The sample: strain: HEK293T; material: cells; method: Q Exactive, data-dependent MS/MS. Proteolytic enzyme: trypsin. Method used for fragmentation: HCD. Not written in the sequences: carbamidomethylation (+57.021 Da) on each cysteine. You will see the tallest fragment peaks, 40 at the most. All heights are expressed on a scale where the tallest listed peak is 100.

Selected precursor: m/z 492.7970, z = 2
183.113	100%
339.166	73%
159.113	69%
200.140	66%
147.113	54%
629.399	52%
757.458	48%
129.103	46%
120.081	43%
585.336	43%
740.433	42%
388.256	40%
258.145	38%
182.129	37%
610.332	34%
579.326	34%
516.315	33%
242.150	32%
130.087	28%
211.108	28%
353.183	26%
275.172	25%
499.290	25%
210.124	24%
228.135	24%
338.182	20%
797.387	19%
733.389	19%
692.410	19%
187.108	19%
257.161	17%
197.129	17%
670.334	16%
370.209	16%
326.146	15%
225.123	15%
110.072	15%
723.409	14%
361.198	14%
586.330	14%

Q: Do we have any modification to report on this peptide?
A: No.

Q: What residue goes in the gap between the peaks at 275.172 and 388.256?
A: Measured gap 113.084 versus residue mass 113.084: a match to leucine or isoleucine (L/I).

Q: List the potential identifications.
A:
#1 QVQLQLQK - almost certain, 99%

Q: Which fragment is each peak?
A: y1 (147.11); y2 (275.17); y3 (388.26); y4 (516.32); y5 (629.40); y6 (757.46); b2 (228.14); y1-H2O (129.10); y1-NH3 (130.09); y2-H2O (257.16); y2-NH3 (258.15); y4-NH3 (499.29); y6-NH3 (740.43); b2-H2O (210.12); b2-NH3 (211.11); b3-H2O (338.18); b3-NH3 (339.17); b5-H2O (579.33); b6-H2O (692.41); a2 (200.14); internal QL (242.15); internal QLQ (370.21)

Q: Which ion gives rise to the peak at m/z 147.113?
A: Peak at m/z 147.113, assigned y1: the last residue (K), charge 1+.